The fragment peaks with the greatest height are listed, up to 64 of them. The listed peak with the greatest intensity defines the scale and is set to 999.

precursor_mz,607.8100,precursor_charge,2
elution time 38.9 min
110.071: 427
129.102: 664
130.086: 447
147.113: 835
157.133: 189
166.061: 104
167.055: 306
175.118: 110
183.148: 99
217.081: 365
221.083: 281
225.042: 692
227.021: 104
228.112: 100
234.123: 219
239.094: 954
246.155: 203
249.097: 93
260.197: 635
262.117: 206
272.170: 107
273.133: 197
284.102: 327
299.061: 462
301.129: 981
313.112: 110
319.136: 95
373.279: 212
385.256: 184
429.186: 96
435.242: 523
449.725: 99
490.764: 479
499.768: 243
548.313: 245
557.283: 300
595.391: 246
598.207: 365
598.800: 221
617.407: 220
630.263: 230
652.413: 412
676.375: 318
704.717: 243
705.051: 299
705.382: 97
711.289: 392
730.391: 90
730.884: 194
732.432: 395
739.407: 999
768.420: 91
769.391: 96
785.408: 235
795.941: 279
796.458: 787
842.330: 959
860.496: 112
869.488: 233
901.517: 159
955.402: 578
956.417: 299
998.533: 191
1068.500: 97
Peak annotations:
* 110.071 = immonium H
* 129.102 = y1-H2O
* 130.086 = y1-NH3
* 147.113 = y1
* 217.081 = b2
* 260.197 = y2
* 373.279 = y3
* 435.242 = y7 2+
* 490.764 = y8-H2O 2+
* 499.768 = y8 2+
* 557.283 = y9 2+
* 598.207 = b5
* 598.800 = precursor-H2O 2+
* 617.407 = y5
* 711.289 = b6
* 732.432 = y6
* 842.330 = b7
* 869.488 = y7
* 998.533 = y8
* 1068.500 = b9
Match: TDEHDLMLLK
Assignment confidence: 99%
Elemental formula: C52H87N13O18S
Calculated mass: 1213.6013 Da
Matched intensity: 40%
Backbone bonds with an ion: 9 of 9
Taxon: Homo sapiens
Neutral mass: 1213.605 Da
Order taken from the database: none

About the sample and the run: The sample was obtained from Homo sapiens. Proteins were subjected to digestion with trypsin. Fragmentation was carried out by HCD.